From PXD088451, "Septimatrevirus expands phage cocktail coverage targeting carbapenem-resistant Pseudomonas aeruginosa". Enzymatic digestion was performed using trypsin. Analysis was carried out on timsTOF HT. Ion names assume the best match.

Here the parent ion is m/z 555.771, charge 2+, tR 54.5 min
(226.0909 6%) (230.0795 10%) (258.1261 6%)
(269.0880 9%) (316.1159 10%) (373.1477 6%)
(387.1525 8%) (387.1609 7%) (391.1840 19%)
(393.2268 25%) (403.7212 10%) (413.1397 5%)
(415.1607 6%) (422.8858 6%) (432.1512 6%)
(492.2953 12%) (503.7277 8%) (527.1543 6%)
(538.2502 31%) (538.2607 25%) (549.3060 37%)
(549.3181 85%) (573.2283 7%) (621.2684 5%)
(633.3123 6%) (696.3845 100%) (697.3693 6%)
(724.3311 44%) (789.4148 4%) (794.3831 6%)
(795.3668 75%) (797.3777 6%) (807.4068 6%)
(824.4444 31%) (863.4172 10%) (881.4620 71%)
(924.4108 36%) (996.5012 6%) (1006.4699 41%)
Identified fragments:
m/z 393.2268: y3
m/z 492.2953: y4
m/z 549.3181: y5
m/z 696.3845: y6
m/z 824.4444: y7
m/z 881.4620: y8
m/z 996.5012: y9
m/z 230.0795: b2
m/z 415.1607: b4
m/z 807.4068: y7-17
m/z 269.0880: b3-18
Match: NDGQFGVAFR
Confidence: 99%
Mods: none; Monoisotopic mass: 1109.5254 Da; Measured neutral mass: 1109.527 Da